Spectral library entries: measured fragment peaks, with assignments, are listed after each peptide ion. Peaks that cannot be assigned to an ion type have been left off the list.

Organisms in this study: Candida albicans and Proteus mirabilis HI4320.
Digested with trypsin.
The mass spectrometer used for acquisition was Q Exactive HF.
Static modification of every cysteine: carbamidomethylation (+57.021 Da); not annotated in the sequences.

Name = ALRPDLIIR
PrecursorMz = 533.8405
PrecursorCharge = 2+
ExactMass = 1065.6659
       M/Z  Rel. Int.      label
--------------------------------
  157.1088          6    y(1)-18
  157.1336         32       a(2)
  158.0921         23    y(1)-17
  175.1187        100       y(1)
  185.1280         12       b(2)
  271.1768         18    y(2)-17
  288.2033         28       y(2)
  324.2009          6    b(3)-17
  326.1719         12 internal PDL
  341.2285         15       b(3)
  514.3702         30       y(4)
  553.3090         35       b(5)
  629.3973         19       y(5)
  666.3939         30       b(6)
  726.4531         43       y(6)
  751.4833         10       a(7)
  779.4744         19       b(7)
How sure: very high

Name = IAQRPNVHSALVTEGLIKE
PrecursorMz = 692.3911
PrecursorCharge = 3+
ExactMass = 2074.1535
       M/Z  Rel. Int.      label
--------------------------------
  157.1338         16       a(2)
  259.1296         20    y(2)-17
  276.1556        100       y(2)
  288.1178         40 internal TEG
  387.1870         13 internal VTEG
  389.2451         13       y(3)
  444.7625         21     y(8)^2
  458.7560         13     b(8)^2
  493.2733         14  b(9)-18^2
  502.2737         18     b(9)^2
  537.7915         23    b(10)^2
  559.3458         15       y(5)
  594.3325         20    b(11)^2
  594.8341         27  b(11)^2+i
  680.3885         24       b(6)
  685.3833         12 b(13)-18^2
  751.4612         64       a(7)
  779.4523         64       b(7)
  888.5037         16       y(8)
  916.5139         14       b(8)
How sure: very high

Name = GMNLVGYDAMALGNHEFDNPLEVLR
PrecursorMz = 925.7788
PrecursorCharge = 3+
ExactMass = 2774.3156
       M/Z  Rel. Int.      label
--------------------------------
  120.0802          3      Imm-F
  136.0757         13      Imm-Y
  161.0744         30       a(2)
  175.1190         21       y(1)
  183.1493         10 internal PL-28
  185.1286          3 internal AL
  189.0690         39       b(2)
  193.0959          9 internal GY-28
  200.1393         29 internal NL-28
  203.0847          6 internal AM
  211.1437          6 internal PL
  221.0921          6 internal GY
  228.1343         17 internal NL
  246.0898          9 internal MN
  267.1092          5 internal HE
  271.1782          3    y(2)-17
  274.1207          4 internal AMA
  275.1178          5       a(3)
  279.0973          6 internal YD
  285.1028          3    b(3)-18
  285.1570          4 internal LGN
  286.0872          4    b(3)-17
  288.2035         10       y(2)
  303.1119        100       b(3)
  309.1303          4 internal GNH
  318.1112          8 internal DAM
  327.2013          5 internal NLV
  336.1188         19 internal GYD
  340.1880          3 internal PLE
  370.2384          3    y(3)-17
  384.2217          5 internal NLVG
  387.2723         17       y(3)
  388.2005         28       a(4)
  389.1479          7 internal DAMA
  407.1560         17 internal GYDA
  416.1955         24       b(4)
  438.1732          3 internal GNHE
  498.2392          3    b(5)-17
  516.3136          8       y(4)
  726.4525         26       y(6)
  823.4630          6    y(7)-17
  840.4929         46       y(7)
  955.5261          9       y(8)
 1102.5883         23       y(9)
 1214.6069          4   y(10)-17
 1231.6206         18      y(10)
 1368.6898         15      y(11)
 1482.7227          6      y(12)
 1522.7220          4   y(13)-17
 1539.7583         26      y(13)
 1652.8427          9      y(14)
 1723.8496          8      y(15)
How sure: very high

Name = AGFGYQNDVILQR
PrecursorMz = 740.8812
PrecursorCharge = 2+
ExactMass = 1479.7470
       M/Z  Rel. Int.      label
--------------------------------
  120.0812        100      Imm-F
  136.0759         41      Imm-Y
  158.0926          6    y(1)-17
  175.1191         36       y(1)
  177.1019          5 internal GF-28
  193.0972         15 internal GY-28
  205.0971          6 internal GF
  221.0917          5 internal GY
  242.1501          8 internal LQ
  262.1187          5 internal GFG
  276.1330          7       b(3)
  292.1291          5 internal YQ
  303.1770         10       y(2)
  305.1581          5       a(4)
  329.1441          5 internal NDV
  333.1547          6       b(4)
  399.2370          6    y(3)-17
  416.2621         26       y(3)
  529.3445         21       y(4)
  628.4164         20       y(5)
  743.4385         13       y(6)
  857.4840         37       y(7)
  967.5330          4    y(8)-18
  968.5150         11    y(8)-17
  985.5379         19       y(8)
 1148.5863          5       y(9)
 1205.6128         11      y(10)
How sure: very high

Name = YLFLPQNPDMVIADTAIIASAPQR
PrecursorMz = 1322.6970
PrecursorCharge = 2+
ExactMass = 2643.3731
       M/Z  Rel. Int.      label
--------------------------------
  120.0808         22      Imm-F
  136.0754         21      Imm-Y
  175.1183         10       y(1)
  183.1491          2 internal LP-28
  198.1239          7 internal PQ-28
  211.1428          2 internal LP
  212.1024          3 internal NP
  213.0864          4 internal PD
  226.1182         43 internal PQ
  233.1645          8 internal LF-28
  243.1077          4 internal QN
  249.1591         43       a(2)
  261.1587         10 internal LF
  277.1542        100       b(2)
  327.1284          3 internal NPD
  339.2038          3 internal LPQ
  340.1606         52 internal PQN
  344.1266          5 internal PDM
  383.2022         11    y(3)-17
  400.2295         20       y(3)
  424.2220         46       b(3)
  437.2139          3 internal PQNP
  443.1948          8 internal PDMV
  453.2429          4 internal LPQN
  454.2372          2    y(4)-17
  458.1699          4 internal NPDM
  471.2666          9       y(4)
  509.3078          4       a(4)
  537.3080          3       b(4)
  552.2413          7 internal PQNPD
  556.2781          4 internal PDMVI
  558.3015         11       y(5)
  629.3367         19       y(6)
  683.2804          5 internal PQNPDM
  742.4235         14       y(7)
  855.5024          7       y(8)
  926.5399          7       y(9)
 1027.5890         33      y(10)
 1142.6129         13      y(11)
 1213.6527         24      y(12)
 1326.7362         29      y(13)
 1425.8066         12      y(14)
 1556.8386         14      y(15)
 1671.8561          4      y(16)
 1768.9357         34      y(17)
 1882.9694          8      y(18)
 2091.0366          2   y(20)-17
 2108.0540         20      y(20)
How sure: very high

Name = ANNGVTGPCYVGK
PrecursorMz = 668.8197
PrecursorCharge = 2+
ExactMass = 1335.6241
       M/Z  Rel. Int.      label
--------------------------------
  129.1021         77    y(1)-18
  130.0863         32    y(1)-17
  136.0754         53      Imm-Y
  147.1125         31       y(1)
  158.0920         20       a(2)
  169.0609         43    b(2)-17
  186.0869         73       b(2)
  186.1247          9    y(2)-18
  187.1081         28    y(2)-17
  204.1340         81       y(2)
  271.1383         26 internal NGV
  283.1034         22    b(3)-17
  286.1148         16 internal NNG
  300.1277         14       b(3)
  303.2035         40       y(3)
  315.1126         38 internal GPC
  339.1400         15    b(4)-18
  340.1233         44    b(4)-17
  357.1518         28       b(4)
  416.1602         25 internal TGPC
  421.1529         29 internal PCY
  466.2658         31       y(4)
  478.1764         20 internal GPCY
  520.2226         25 internal PCYV
  577.2438         21 internal PCYVG
  723.3510         54       y(6)
  780.3663         65       y(7)
  881.4177        100       y(8)
How sure: very high